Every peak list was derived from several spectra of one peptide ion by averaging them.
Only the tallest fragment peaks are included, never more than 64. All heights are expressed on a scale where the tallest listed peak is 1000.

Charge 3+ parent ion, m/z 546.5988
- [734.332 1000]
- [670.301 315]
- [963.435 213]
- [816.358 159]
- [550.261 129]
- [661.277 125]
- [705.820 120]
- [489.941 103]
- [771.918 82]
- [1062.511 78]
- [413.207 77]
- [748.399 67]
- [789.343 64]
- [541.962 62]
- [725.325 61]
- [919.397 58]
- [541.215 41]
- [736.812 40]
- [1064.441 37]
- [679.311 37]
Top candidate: AVGAGGYVFHEHHEK (prob. 0.99)
Modified residues: none; Chemical formula: C74H104N22O21; Bond coverage: 9 of 14
Ions assigned:
b6 413.207
int. HEHH 541.215
y4 550.261
y5-H2O 661.277
y11(2+) 670.301
y5 679.311
y12(2+) 705.820
y13-H2O(2+) 725.325
y13(2+) 734.332
y6 816.358
y7 963.435
y8 1062.511

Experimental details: Source species: Zea mays. Which fragmentation method? CID.